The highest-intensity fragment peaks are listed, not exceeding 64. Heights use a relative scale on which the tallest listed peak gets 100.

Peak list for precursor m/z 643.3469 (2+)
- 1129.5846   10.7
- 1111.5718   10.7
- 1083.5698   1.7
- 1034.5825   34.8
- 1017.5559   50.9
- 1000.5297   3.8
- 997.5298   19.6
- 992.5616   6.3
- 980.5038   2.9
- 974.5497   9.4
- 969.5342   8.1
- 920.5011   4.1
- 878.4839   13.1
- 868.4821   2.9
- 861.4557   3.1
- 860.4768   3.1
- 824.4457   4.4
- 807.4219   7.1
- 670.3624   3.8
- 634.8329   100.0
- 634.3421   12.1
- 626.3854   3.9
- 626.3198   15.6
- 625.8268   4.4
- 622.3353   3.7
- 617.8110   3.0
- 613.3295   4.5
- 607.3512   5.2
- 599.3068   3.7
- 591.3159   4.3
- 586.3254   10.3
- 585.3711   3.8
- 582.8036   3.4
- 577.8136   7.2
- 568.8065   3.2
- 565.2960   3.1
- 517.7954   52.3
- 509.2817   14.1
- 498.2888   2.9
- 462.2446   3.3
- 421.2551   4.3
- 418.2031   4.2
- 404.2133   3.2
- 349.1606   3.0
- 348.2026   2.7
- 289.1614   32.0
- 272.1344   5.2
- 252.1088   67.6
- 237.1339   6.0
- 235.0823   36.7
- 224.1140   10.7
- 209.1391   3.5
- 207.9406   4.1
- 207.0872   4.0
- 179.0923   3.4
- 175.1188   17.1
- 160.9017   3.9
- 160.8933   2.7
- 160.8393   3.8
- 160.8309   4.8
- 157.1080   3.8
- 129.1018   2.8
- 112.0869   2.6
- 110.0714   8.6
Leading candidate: NHPLHIRENR, 99%
PTMs: none | Calculated monoisotopic mass: 1284.6800 Da | Matched intensity: 78% | Bonds covered: 8 of 9 | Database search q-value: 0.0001 | Source protein: 2-hydroxyacyl-CoA lyase 2 (ILVBL, A1L0T0) | Organism: Homo sapiens | Measured neutral mass: 1284.679 Da | Order taken from the database: I6-R7
Fragment matches:
- 1129.5846   10.7 "unassigned"
- 1111.5718   10.7 "b9"
- 1083.5698   1.7 "unassigned"
- 1034.5825   34.8 "y8"
- 1017.5559   50.9 "y8-NH3"
- 1000.5297   3.8 "unassigned"
- 997.5298   19.6 "b8"
- 992.5616   6.3 "unassigned"
- 980.5038   2.9 "b8-NH3"
- 974.5497   9.4 "unassigned"
- 969.5342   8.1 "a8"
- 920.5011   4.1 "y7-NH3"
- 878.4839   13.1 "unassigned"
- 868.4821   2.9 "b7"
- 861.4557   3.1 "unassigned"
- 860.4768   3.1 "unassigned"
- 824.4457   4.4 "y6"
- 807.4219   7.1 "y6-NH3"
- 670.3624   3.8 "y5-NH3"
- 634.8329   100.0 "precursor-NH3++"
- 634.3421   12.1 "precursor-H2O++"
- 626.3854   3.9 "unassigned"
- 626.3198   15.6 "unassigned"
- 625.8268   4.4 "unassigned"
- 622.3353   3.7 "unassigned"
- 617.8110   3.0 "unassigned"
- 613.3295   4.5 "unassigned"
- 607.3512   5.2 "unassigned"
- 599.3068   3.7 "b5"
- 591.3159   4.3 "unassigned"
- 586.3254   10.3 "y9++"
- 585.3711   3.8 "unassigned"
- 582.8036   3.4 "unassigned"
- 577.8136   7.2 "y9-NH3++"
- 568.8065   3.2 "unassigned"
- 565.2960   3.1 "unassigned"
- 517.7954   52.3 "y8++"
- 509.2817   14.1 "y8-NH3++"
- 498.2888   2.9 "unassigned"
- 462.2446   3.3 "b4"
- 421.2551   4.3 "unassigned"
- 418.2031   4.2 "y3"
- 404.2133   3.2 "y6-NH3++"
- 349.1606   3.0 "b3"
- 348.2026   2.7 "internal-HPL"
- 289.1614   32.0 "y2"
- 272.1344   5.2 "y2-NH3"
- 252.1088   67.6 "b2"
- 237.1339   6.0 "unassigned"
- 235.0823   36.7 "b2-NH3"
- 224.1140   10.7 "a2"
- 209.1391   3.5 "unassigned"
- 207.9406   4.1 "unassigned"
- 207.0872   4.0 "unassigned"
- 179.0923   3.4 "unassigned"
- 175.1188   17.1 "y1"
- 160.9017   3.9 "unassigned"
- 160.8933   2.7 "unassigned"
- 160.8393   3.8 "unassigned"
- 160.8309   4.8 "unassigned"
- 157.1080   3.8 "y1-H2O"
- 129.1018   2.8 "unassigned"
- 112.0869   2.6 "Imm-R-NH3"
- 110.0714   8.6 "Imm-H"

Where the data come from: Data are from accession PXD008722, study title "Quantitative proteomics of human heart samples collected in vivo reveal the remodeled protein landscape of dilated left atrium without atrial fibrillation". Sample: Homo sapiens. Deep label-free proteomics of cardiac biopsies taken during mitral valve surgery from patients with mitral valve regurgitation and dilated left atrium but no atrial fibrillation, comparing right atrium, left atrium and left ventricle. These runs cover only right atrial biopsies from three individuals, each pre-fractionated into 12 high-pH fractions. Tissue homogenized, TCA precipitated, reduced/alkylated, Lys-C/trypsin in-solution digest, C18 SepPak desalting, high-pH reversed-phase prefractionation into 12 fractions; nano-LC C18 1 h gradient, Q Exactive HF, positive ESI, data-dependent Top12 HCD. Experimental condition: material: right atrium biopsy; clinical group: mitral valve regurgitation; fraction: 5. Protein digestion was performed with trypsin. Peptide fragmentation: HCD.